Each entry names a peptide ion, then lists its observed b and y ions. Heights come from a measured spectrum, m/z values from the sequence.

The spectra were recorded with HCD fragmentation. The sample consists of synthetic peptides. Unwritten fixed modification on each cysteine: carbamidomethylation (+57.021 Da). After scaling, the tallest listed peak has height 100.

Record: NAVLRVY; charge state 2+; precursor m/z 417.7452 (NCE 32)
182.081[7] (y1)
186.087[22] (b2)
281.150[5] (y2)
285.156[9] (b3)
325.205[1] (y5++)
437.251[19] (y3)
550.335[100] (y4)
554.341[2] (b5)
649.403[66] (y5)
653.409[1] (b6)
720.440[14] (y6)

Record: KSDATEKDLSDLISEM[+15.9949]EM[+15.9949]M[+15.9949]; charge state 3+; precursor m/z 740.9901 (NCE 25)
166.053[100] (y1)
313.089[35] (y2)
331.161[3] (b3)
438.209[3] (b8++)
442.131[7] (y3)
494.751[5] (b9++)
503.246[3] (b5)
538.267[7] (b10++)
589.167[13] (y4)
595.780[21] (b11++)
632.289[6] (b6)
652.322[52] (b12++)
708.864[77] (b13++)
718.209[4] (y5)
752.380[14] (b14++)
760.384[4] (b7)
805.241[33] (y6)
816.902[15] (b15++)
875.411[4] (b8)
890.419[12] (b16++)
918.325[6] (y7)
954.941[28] (b17++)
988.495[5] (b9)
1028.458[27] (b18++)
1303.638[4] (b12)

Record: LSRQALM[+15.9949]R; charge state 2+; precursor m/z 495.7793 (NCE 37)
175.119[100] (y1)
201.123[18] (b2)
322.154[9] (y2)
357.224[26] (b3)
485.283[8] (b4)
556.320[22] (b5)
669.404[51] (b6)

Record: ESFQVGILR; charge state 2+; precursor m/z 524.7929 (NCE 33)
175.119[12] (y1)
217.082[6] (b2)
288.203[13] (y2)
343.221[1] (y6++)
401.287[6] (y3)
416.756[1] (y7++)
458.309[100] (y4)
492.209[3] (b4)
557.377[69] (y5)
591.277[1] (b5)
685.436[39] (y6)
832.504[20] (y7)
919.536[5] (y8)

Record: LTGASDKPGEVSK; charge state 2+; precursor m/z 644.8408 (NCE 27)
147.113[11] (y1)
215.139[29] (b2)
234.145[28] (y2)
272.160[9] (b3)
333.213[14] (y3)
343.198[12] (b4)
430.230[3] (b5)
473.746[7] (y9++)
509.264[8] (y10++)
519.277[3] (y5)
528.272[2] (b11++)
537.775[97] (y11++)
545.257[12] (b6)
571.788[3] (b12++)
588.299[100] (y12++)
616.330[42] (y6)
673.352[12] (b7)
744.425[22] (y7)
859.452[13] (y8)
946.484[33] (y9)
956.468[10] (b10)
1017.521[6] (y10)
1055.537[15] (b11)
1074.543[47] (y11)
1142.569[8] (b12)
1175.590[6] (y12)

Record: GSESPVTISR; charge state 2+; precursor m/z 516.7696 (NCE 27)
145.061[12] (b2)
175.119[2] (y1)
262.151[11] (y2)
274.103[7] (b3)
336.706[34] (y6++)
361.135[15] (b4)
375.235[6] (y3)
380.222[12] (y7++)
444.743[2] (y8++)
458.188[1] (b5)
476.283[18] (y4)
488.259[1] (y9++)
557.257[2] (b6)
575.351[8] (y5)
658.304[1] (b7)
672.404[100] (y6)
759.436[40] (y7)
771.388[1] (b8)
888.479[8] (y8)

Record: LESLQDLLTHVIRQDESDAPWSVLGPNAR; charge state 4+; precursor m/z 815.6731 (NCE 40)
175.119[39] (y1)
243.134[37] (b2)
246.156[8] (y2)
330.166[18] (b3)
360.199[6] (y3)
443.250[6] (b4)
457.252[30] (y4)
514.273[94] (y5)
571.309[5] (b5)
627.357[100] (y6)
686.336[6] (b6)
726.426[36] (y7)
813.458[36] (y8)
881.478[6] (b15++)
999.537[9] (y9)
1047.029[15] (b18++)
1082.548[15] (b19++)
1096.590[8] (y10)
1167.627[5] (y11)

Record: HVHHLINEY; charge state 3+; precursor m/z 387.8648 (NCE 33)
182.081[86] (y1)
237.135[35] (b2)
256.130[100] (b4++)
312.672[78] (b5++)
369.214[22] (b6++)
374.194[67] (b3)
426.235[38] (b7++)
490.757[3] (b8++)
511.252[91] (b4)
624.336[27] (b5)
737.421[5] (b6)
851.464[3] (b7)

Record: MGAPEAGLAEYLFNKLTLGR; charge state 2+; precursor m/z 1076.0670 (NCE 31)
175.119[4] (y1)
189.069[9] (b2)
232.140[17] (y2)
260.106[13] (b3)
345.224[12] (y3)
357.159[4] (b4)
446.272[23] (y4)
486.202[10] (b5)
557.239[15] (b6)
559.356[16] (y5)
614.260[10] (b7)
687.451[8] (y6)
727.344[16] (b8)
797.951[8] (y14++)
801.494[13] (y7)
833.470[19] (y15++)
927.424[6] (b10)
946.517[100] (y17++)
948.562[32] (y8)
982.036[15] (y18++)
1010.547[6] (y19++)
1061.647[24] (y9)
1090.487[4] (b11)
1203.571[3] (b12)
1224.710[32] (y10)
1353.753[35] (y11)
1424.790[51] (y12)
1537.874[13] (y13)
1594.895[31] (y14)
1665.932[11] (y15)
1705.862[2] (b16)
1794.975[3] (y16)

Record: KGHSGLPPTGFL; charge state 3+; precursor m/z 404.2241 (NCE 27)
132.102[100] (y1)
162.095[4] (b3++)
186.124[16] (b2)
279.170[14] (y2)
290.664[4] (b6++)
339.190[70] (b7++)
387.716[10] (b8++)
410.215[7] (b4)
438.240[11] (b9++)
466.751[37] (b10++)
540.285[5] (b11++)
580.320[37] (b6)
677.373[13] (b7)
932.495[50] (b10)

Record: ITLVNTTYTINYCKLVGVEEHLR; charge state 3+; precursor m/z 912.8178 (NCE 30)
175.119[24] (y1)
215.139[69] (b2)
288.203[6] (y2)
328.223[19] (b3)
420.222[5] (y7++)
425.262[17] (y3)
427.292[8] (b4)
554.305[18] (y4)
670.361[5] (y11++)
683.347[20] (y5)
782.416[15] (y6)
808.914[21] (y13++)
839.437[99] (y7)
865.456[16] (y14++)
915.980[39] (y15++)
938.505[52] (y8)
997.512[43] (y16++)
1048.036[50] (y17++)
1051.589[41] (y9)
1098.560[33] (y18++)
1155.581[100] (y19++)
1179.684[20] (y10)
1205.115[47] (y20++)
1261.657[23] (y21++)
1339.715[29] (y11)
1502.778[6] (y12)
1616.821[16] (y13)